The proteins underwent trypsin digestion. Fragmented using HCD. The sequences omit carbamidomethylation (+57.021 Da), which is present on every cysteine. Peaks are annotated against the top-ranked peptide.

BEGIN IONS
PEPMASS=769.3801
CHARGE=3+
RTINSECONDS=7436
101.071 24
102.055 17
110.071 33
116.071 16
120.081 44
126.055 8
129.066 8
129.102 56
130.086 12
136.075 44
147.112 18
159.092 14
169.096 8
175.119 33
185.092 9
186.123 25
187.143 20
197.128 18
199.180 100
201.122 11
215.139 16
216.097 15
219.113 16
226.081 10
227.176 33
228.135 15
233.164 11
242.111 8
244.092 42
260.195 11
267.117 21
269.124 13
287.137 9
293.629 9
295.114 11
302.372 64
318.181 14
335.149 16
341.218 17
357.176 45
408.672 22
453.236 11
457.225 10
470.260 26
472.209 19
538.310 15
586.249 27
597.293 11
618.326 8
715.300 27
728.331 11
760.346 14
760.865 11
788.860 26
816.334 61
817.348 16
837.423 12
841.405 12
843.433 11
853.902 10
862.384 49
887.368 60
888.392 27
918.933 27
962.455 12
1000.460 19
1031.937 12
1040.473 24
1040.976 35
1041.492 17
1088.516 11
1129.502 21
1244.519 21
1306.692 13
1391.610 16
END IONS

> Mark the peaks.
{"y1 +R": 175.119, "y2 +C": 335.149, "y3 +H": 472.209, "y4 +N": 586.249, "y4 2+": 293.629, "y5 +E": 715.300, "y6 +T": 816.334, "y6 2+": 408.672, "y7 +A": 887.368, "y8 +L": 1000.460, "y9 +E": 1129.502, "y10 +D": 1244.519, "y11 +F": 1391.610, "y12 2+ +K": 760.346, "y13 2+ +G": 788.860, "y14 2+ +F": 862.384, "y15 2+ +L": 918.933, "y17 2+ +NE": 1040.473, "b2 +LL": 227.176, "b3 +N": 341.218, "b4 +E": 470.260, "b11": 1306.692, "y18-NH3 2+": 1088.516, "b4-NH3": 453.236, "a2": 199.180, "GK internal": 186.123, "NE-CO internal": 216.097, "NE-H2O internal": 226.081, "LN internal": 228.135, "NE internal": 244.092, "LFG internal": 318.181, "LNE internal": 357.176, "immonium E": 102.055, "immonium H": 110.071, "immonium F": 120.081, "y6 13C": 817.348, "y17 2+ 13C": 1040.976, "y17 2+ 13C2": 1041.492}

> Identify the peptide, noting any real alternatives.
LLNELFGKFDELATENHCR (99%)